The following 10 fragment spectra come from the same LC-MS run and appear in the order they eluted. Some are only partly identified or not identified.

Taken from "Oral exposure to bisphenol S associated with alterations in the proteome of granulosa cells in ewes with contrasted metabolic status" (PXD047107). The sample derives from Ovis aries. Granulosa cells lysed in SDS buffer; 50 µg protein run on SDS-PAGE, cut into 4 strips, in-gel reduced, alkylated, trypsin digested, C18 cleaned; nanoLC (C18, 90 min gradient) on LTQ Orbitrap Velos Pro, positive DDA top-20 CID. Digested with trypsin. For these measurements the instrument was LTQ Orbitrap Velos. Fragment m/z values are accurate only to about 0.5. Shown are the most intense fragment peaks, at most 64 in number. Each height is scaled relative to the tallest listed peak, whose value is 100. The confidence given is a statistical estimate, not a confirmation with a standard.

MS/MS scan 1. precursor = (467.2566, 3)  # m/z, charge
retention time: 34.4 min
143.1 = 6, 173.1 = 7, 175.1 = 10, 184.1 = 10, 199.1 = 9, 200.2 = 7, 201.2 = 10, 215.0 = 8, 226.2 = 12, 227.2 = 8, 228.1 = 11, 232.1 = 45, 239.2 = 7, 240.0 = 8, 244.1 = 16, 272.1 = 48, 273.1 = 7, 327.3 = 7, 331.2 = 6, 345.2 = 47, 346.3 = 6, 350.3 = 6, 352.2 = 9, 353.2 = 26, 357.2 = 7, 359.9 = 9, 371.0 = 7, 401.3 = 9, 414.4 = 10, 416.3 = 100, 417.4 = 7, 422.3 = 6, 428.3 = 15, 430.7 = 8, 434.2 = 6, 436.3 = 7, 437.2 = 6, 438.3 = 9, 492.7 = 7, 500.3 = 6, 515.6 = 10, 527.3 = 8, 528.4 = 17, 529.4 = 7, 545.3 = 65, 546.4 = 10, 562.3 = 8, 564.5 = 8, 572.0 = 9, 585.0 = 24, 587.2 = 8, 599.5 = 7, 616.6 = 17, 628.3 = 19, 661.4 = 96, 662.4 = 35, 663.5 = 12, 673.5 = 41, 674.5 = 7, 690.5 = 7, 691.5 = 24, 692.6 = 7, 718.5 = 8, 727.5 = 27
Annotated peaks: 175.1 is y1; 232.1 is y2; 345.2 is y3; 173.1 is y3^2; 416.3 is y4; 545.3 is y5; 673.5 is y7; 143.1 is b2^2; 628.3 is b5; 727.5 is b6; 428.3 is b8^2; 492.7 is b9^2; 528.4 is b10^2; 585.0 is b11^2; 327.3 is y3-H2O; 527.3 is y5-H2O; 417.4 is y4+i; 546.4 is y5+i; 674.5 is y7+i
Candidate: [Carbamidomethyl]-VKVDEVGAEALGR
Confidence in the match: less likely
Other possibilities: VKVDE[Carbamidomethyl]VGAEALGR [less likely]; VKVD[Carbamidomethyl]EVGAEALGR [less likely]; VK[Carbamidomethyl]VDEVGAEALGR [less likely]

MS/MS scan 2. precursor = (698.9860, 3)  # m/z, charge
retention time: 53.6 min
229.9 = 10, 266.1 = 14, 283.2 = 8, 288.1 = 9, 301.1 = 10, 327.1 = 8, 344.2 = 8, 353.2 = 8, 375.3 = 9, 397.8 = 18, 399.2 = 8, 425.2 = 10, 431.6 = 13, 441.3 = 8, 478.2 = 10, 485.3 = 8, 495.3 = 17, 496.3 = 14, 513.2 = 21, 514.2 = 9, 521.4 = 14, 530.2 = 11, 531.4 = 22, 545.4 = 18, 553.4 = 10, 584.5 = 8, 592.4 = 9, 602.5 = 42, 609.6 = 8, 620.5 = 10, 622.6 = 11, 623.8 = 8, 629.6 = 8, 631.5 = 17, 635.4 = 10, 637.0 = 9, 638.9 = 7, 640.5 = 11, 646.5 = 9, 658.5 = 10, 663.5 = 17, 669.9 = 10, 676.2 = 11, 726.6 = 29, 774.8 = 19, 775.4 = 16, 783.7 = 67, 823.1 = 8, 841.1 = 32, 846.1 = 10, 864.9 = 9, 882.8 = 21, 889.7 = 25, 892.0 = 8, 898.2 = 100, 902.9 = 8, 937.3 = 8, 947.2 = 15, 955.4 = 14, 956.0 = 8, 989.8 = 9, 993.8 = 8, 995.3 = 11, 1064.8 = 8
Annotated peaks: 531.4 is y4; 646.5 is y5; 775.4 is y6; 545.4 is y9^2; 602.5 is y10^2; 676.2 is y11^2; 726.6 is y12^2; 783.7 is y13^2; 841.1 is y14^2; 898.2 is y15^2; 955.4 is y16^2; 301.1 is b3; 530.2 is b5; 283.2 is b3-H2O; 513.2 is b5-NH3 or y4-H2O
Candidate: ANN[Deamidated]NDNTFNQVSEDLRSR
Confidence in the match: about even
Other possibilities: ANNN[Deamidated]DNTFNQVSEDLRSR [less likely]; AN[Deamidated]NNDNTFNQVSEDLRSR [less likely]; ANNNDNTFN[Deamidated]QVSEDLRSR [less likely]

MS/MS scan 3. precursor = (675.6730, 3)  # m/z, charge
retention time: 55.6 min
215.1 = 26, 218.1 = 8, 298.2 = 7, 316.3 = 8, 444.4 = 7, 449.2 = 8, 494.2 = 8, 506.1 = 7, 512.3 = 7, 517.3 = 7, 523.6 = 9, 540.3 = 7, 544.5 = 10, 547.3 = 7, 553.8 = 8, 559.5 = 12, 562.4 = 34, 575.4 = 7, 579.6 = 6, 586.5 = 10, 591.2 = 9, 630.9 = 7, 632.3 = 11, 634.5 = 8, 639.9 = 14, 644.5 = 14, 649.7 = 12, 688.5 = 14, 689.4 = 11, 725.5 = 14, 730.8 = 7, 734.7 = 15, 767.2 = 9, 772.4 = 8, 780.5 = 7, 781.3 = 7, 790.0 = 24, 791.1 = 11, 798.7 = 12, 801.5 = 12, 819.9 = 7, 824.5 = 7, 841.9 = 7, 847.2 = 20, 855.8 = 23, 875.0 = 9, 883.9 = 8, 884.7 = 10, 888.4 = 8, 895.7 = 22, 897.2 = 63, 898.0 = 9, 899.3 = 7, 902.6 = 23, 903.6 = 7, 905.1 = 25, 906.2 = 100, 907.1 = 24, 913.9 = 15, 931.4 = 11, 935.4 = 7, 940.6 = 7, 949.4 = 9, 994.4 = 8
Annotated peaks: 218.1 is y2; 559.5 is y5; 688.5 is y6; 801.5 is y7; 902.6 is y8; 734.7 is y13^2; 855.8 is y15^2; 906.2 is y16^2; 215.1 is b2; 316.3 is b3; 824.5 is b7; 562.4 is b10^2; 897.2 is y16-H2O^2; 298.2 is b3-H2O; 540.3 is b5-H2O; 895.7 is b16-H2O^2; 903.6 is y8+i
Candidate: TITLEVEPSDTIENVKAK and a calcium ion in place of two protons (+37.947 Da), position not fixed by the fragments
Confidence in the match: highly likely

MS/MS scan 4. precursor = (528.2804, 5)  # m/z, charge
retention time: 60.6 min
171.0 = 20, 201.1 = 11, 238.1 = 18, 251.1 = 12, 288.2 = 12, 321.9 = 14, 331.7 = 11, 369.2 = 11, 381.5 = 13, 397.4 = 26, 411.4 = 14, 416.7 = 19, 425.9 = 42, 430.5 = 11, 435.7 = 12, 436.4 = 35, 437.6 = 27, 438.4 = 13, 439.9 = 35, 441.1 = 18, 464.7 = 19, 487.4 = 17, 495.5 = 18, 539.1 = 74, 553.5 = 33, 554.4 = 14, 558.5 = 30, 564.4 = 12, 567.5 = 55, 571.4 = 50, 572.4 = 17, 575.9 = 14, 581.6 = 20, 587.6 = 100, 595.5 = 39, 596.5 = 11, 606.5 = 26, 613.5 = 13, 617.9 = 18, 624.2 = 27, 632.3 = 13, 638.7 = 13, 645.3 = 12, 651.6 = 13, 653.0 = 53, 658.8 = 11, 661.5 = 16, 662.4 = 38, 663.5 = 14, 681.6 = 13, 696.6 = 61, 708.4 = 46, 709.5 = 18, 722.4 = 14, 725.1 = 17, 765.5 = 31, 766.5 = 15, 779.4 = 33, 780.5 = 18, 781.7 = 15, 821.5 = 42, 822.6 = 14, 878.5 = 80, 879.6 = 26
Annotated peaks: 288.2 is y2; 553.5 is y4; 381.5 is y6^2; 495.5 is y8^2; 539.1 is y9^2; 595.5 is y10^2; 653.0 is y11^2; 696.6 is y12^2; 587.6 is y16^3; 765.5 is b7; 878.5 is b8; 439.9 is b8^2; 567.5 is b11^2; 725.1 is b14^2; 781.7 is b15^2; 606.5 is y5-H2O; 632.3 is b6-H2O; 624.2 is b12^2 or y5; 554.4 is y4+i; 766.5 is b7+i; 879.6 is b8+i
Candidate: [Carbamidomethyl]-AVGHLDDLPGTLSDLSDLHAHKLR
Confidence in the match: less likely
Other possibilities: AVGH[Carbamidomethyl]LDDLPGTLSDLSDLHAHKLR [less likely]; AVGHLD[Carbamidomethyl]DLPGTLSDLSDLHAHKLR [less likely]; AVGHLDDLPGTLSD[Carbamidomethyl]LSDLHAHKLR [less likely]

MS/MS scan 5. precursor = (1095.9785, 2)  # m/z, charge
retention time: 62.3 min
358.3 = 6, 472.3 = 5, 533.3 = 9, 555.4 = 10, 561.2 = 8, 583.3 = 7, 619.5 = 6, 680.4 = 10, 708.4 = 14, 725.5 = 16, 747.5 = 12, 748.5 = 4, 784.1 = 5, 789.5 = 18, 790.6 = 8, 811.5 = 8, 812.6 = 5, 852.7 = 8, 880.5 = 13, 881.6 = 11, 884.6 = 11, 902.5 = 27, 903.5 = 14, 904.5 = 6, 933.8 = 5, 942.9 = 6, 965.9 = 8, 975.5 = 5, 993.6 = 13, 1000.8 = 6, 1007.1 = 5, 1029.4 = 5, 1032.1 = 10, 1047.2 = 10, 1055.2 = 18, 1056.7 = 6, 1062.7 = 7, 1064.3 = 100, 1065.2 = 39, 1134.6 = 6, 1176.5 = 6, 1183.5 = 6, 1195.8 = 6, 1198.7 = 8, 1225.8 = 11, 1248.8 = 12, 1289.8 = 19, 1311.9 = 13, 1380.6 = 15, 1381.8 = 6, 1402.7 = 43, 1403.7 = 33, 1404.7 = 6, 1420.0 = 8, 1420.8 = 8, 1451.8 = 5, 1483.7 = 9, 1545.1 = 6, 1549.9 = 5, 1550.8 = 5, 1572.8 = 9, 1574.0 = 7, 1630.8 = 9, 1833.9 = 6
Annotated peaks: 358.3 is y3; 472.3 is y4; 619.5 is y5; 789.5 is y7; 904.5 is y8; 975.5 is y9; 1176.5 is y11; 1289.8 is y12; 1483.7 is y14; 1630.8 is y15; 884.6 is y16^2; 561.2 is b4; 708.4 is b5; 902.5 is b7; 1402.7 is b12; 1572.8 is b14; 1833.9 is b16; 747.5 is b6-H2O; 1198.7 is b10-H2O; 533.3 is a4; 680.4 is a5; 748.5 is b6-H2O+i; 790.6 is y7+i; 903.5 is b7+i; 1403.7 is b12+i; 1574.0 is b14+i
Candidate: FFEHFGDLSNADAVM[Oxidation]NNPK with a sodium ion in place of a proton (+21.982 Da) (unlocalised)
Confidence in the match: highly likely

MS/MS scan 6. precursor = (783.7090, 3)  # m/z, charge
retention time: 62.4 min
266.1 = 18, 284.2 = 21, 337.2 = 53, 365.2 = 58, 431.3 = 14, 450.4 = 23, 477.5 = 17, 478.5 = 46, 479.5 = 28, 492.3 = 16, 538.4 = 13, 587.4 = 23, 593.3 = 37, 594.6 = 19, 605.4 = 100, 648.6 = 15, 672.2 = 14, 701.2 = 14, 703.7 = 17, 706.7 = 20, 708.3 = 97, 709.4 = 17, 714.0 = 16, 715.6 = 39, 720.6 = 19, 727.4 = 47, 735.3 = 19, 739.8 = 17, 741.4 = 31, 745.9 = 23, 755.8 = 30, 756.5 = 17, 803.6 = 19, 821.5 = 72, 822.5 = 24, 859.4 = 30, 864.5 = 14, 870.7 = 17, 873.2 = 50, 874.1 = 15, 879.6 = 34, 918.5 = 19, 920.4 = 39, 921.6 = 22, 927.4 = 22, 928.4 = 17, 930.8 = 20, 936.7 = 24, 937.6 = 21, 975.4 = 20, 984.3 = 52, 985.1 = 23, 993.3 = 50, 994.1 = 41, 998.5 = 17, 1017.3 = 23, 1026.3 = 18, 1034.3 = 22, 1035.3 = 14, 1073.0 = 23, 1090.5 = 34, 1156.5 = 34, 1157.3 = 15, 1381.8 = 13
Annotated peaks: 284.2 is y2; 492.3 is y4; 605.4 is y5; 720.6 is y6; 920.4 is y8; 936.7 is y17^2; 993.3 is y18^2; 1090.5 is y20^2; 727.4 is y20^3; 365.2 is b4; 478.5 is b5; 593.3 is b6; 708.3 is b7; 918.5 is b9; 975.4 is b10; 715.6 is b14^2; 873.2 is b17^2; 735.3 is b21^3; 266.1 is y2-H2O; 337.2 is y3-H2O; 587.4 is y5-H2O; 821.5 is b8 or y15^2; 709.4 is b7+i; 921.6 is y8+i
Candidate: AVGHLDDLPGTLSDLSDLHAHK with a calcium ion in place of two protons (+37.947 Da); the site is not settled
Confidence in the match: highly likely

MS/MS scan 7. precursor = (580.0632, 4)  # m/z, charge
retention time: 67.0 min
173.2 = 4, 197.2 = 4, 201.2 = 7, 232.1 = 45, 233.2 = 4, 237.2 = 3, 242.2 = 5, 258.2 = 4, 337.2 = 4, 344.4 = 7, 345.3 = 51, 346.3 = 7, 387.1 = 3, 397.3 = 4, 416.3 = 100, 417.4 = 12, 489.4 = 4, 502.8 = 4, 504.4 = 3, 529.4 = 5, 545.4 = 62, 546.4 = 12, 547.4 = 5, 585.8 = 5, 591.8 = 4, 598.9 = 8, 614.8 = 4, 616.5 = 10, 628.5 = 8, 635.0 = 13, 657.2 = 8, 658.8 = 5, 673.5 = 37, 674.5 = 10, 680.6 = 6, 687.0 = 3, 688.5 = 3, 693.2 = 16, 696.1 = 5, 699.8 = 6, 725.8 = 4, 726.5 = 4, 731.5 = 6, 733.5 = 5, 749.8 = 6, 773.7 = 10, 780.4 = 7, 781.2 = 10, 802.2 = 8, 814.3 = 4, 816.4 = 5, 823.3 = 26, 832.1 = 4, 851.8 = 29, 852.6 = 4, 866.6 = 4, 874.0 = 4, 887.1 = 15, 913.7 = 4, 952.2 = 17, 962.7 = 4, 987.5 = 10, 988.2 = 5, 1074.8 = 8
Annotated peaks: 232.1 is y2; 345.3 is y3; 416.3 is y4; 545.4 is y5; 616.5 is y6; 673.5 is y7; 988.2 is y18^2; 693.2 is y19^3; 242.2 is b3; 733.5 is b7; 1074.8 is b10; 773.7 is b14^2; 823.3 is b15^2; 851.8 is b16^2; 887.1 is b17^2; 635.0 is b18^3; 987.5 is b19^2; 417.4 is y4+i; 546.4 is y5+i; 674.5 is y7+i
Candidate: AAVTGFWGK[Carbamidomethyl]VKVDEVGAEALGR
Confidence in the match: less likely
Other possibilities: AAVTGFWGKVK[Carbamidomethyl]VDEVGAEALGR [less likely]; AAVTGFWGKVKVDE[Carbamidomethyl]VGAEALGR [less likely]

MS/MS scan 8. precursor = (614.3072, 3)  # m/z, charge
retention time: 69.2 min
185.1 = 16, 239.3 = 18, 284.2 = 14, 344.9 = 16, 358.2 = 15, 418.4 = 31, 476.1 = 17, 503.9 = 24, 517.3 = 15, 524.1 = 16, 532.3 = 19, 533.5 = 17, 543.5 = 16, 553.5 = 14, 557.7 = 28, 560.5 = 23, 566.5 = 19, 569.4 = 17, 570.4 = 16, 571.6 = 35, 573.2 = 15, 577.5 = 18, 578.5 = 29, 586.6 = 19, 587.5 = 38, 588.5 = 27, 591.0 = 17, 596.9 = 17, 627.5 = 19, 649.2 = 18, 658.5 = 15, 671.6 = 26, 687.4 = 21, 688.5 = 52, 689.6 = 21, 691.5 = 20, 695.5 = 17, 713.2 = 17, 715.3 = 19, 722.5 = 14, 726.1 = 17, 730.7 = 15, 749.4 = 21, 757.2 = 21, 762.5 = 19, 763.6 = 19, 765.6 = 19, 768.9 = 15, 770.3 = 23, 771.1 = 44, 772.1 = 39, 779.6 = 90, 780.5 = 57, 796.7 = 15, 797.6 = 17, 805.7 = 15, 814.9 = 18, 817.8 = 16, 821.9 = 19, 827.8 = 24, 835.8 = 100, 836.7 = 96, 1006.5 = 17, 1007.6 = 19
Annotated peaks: 587.5 is y5; 688.5 is y6; 835.8 is y7; 418.4 is y7^2; 476.1 is y8^2; 596.9 is y10^2; 779.6 is y13^2; 284.2 is b3; 649.2 is b6; 763.6 is b7; 1006.5 is b9; 503.9 is b9^2; 577.5 is b10^2; 569.4 is y5-H2O; 532.3 is b5-H2O; 689.6 is y6+i
Candidate: GLIDEVNQDFTGRINK, carrying a sodium ion in place of a proton (+21.982 Da) at an undetermined site
Confidence in the match: about even

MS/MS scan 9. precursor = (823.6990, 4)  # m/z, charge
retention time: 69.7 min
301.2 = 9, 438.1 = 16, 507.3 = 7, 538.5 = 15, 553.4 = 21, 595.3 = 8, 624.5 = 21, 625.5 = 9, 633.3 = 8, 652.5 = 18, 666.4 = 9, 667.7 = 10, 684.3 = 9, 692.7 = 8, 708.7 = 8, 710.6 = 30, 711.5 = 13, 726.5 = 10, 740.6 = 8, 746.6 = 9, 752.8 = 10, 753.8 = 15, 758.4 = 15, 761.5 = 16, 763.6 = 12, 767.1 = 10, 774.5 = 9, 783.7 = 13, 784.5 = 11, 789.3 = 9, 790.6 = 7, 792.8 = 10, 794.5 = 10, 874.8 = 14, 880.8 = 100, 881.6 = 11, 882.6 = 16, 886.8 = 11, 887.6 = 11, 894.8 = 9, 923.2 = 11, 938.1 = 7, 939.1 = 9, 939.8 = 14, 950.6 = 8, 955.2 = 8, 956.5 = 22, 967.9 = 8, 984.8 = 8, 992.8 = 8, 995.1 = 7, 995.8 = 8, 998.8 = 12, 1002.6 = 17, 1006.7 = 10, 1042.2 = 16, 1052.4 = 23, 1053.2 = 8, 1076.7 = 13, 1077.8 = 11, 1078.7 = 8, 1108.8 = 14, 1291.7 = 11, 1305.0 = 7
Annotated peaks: 553.4 is y4; 624.5 is y5; 761.5 is y6; 874.8 is y7; 438.1 is y7^2; 880.8 is y16^2; 783.7 is b8; 882.6 is b9; 939.8 is b10; 710.6 is b14^2; 767.1 is b15^2; 894.8 is b18^2; 1002.6 is b29^3; 1052.4 is y19^2 or b21^2; 1076.7 is y9 or b11; 1108.8 is y20^2 or b22^2; 625.5 is y5+i
Candidate: [Carbamidomethyl]-VAAALTKAVGHLDDLPGTLSDLSDLHAHKLR
Confidence in the match: less likely
Other possibilities: VAAALTKAVGH[Carbamidomethyl]LDDLPGTLSDLSDLHAHKLR [less likely]; VAAALTK[Carbamidomethyl]AVGHLDDLPGTLSDLSDLHAHKLR [less likely]

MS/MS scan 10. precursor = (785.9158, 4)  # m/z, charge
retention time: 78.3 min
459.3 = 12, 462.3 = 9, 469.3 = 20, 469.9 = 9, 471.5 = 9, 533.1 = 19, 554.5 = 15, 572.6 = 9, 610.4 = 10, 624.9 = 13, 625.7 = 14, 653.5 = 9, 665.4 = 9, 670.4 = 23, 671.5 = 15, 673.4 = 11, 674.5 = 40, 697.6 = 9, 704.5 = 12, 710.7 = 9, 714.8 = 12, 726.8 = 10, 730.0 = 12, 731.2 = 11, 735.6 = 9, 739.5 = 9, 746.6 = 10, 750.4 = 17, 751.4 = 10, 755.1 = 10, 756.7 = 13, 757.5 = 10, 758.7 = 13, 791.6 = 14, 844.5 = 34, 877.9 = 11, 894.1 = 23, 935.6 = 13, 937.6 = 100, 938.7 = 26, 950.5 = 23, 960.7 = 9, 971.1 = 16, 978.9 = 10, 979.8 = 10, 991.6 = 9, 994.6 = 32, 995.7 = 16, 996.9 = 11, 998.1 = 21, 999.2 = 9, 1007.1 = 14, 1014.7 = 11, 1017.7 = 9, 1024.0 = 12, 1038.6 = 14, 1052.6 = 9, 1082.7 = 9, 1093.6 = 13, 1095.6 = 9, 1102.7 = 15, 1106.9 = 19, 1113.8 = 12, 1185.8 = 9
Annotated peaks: no assignments
Candidate: no peptide assigned